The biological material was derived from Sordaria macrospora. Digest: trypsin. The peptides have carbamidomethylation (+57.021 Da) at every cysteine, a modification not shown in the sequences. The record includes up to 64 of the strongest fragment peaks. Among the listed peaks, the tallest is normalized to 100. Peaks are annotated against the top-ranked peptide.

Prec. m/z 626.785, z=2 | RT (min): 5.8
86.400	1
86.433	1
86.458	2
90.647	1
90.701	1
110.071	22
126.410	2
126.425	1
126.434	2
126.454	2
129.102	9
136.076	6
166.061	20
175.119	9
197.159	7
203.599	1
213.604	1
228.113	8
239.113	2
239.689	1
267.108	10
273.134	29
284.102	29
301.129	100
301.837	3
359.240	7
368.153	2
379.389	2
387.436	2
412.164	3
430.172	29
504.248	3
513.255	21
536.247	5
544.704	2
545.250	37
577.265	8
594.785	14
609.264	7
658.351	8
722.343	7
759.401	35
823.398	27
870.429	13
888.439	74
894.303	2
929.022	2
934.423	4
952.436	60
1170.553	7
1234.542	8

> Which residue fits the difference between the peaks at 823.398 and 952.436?
That is a gap of 129.038, so it matches glutamate (E) (residue mass 129.043).

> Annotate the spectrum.
m/z 175.119: y_1
m/z 359.240: y_3
m/z 722.343: y_6
m/z 823.398: y_7
m/z 952.436: y_8
m/z 545.250: y_9^2
m/z 301.129: b_2
m/z 430.172: b_3
m/z 658.351: y_6-CH4SO
m/z 759.401: y_7-CH4SO
m/z 888.439: y_8-CH4SO
m/z 934.423: y_8-H2O
m/z 513.255: y_9-CH4SO^2
m/z 536.247: y_9-H2O^2
m/z 412.164: b_3-H2O
m/z 273.134: a_2
m/z 594.785: p-CH4SO^2
m/z 239.113: internal HE-CO
m/z 267.108: internal HE
m/z 368.153: internal HET
m/z 110.071: imm. H
m/z 136.076: imm. Y

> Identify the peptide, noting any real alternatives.
YHETSM(ox)ELAR (99%)

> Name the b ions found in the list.
b2 and b3.

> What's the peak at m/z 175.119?
m/z 175.119 corresponds to y_1, i.e. the last residue (R), charge 1+.